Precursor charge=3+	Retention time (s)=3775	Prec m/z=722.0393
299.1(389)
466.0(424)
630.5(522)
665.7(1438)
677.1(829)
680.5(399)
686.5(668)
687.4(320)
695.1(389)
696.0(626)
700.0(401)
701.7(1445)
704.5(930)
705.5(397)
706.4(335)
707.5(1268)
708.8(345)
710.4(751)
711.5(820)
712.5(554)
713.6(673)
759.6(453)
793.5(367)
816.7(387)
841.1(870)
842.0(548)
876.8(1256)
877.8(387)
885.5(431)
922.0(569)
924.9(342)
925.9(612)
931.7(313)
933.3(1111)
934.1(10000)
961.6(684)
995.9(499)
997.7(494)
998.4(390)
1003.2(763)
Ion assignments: 680.5 = y(5)+; 793.5 = y(6)+ +L; 695.1 = y(11)++; 841.1 = y(13)++ +YE; 876.8 = y(14)++ +A; 933.3 = y(15)++ +N; 997.7 = y(16)++ +K; 665.7 = y(16)+++; 299.1 = b(2)+ +(cam)-LK; 931.7 = b(15)++
Potential peptides:
1. (cam)-LKNAYEESLEHLETFKR [likely]
2. LK(cam)NAYEESLEHLETFKR [long shot]

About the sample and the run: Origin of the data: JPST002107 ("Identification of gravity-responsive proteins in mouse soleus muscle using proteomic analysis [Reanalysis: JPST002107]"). The analysed material came from Mus musculus. Proteins were proteolysed with trypsin. Mass spectrometer: LTQ Orbitrap Elite. Fragmentation method: CID. Fragment m/z values are accurate only to about 0.5.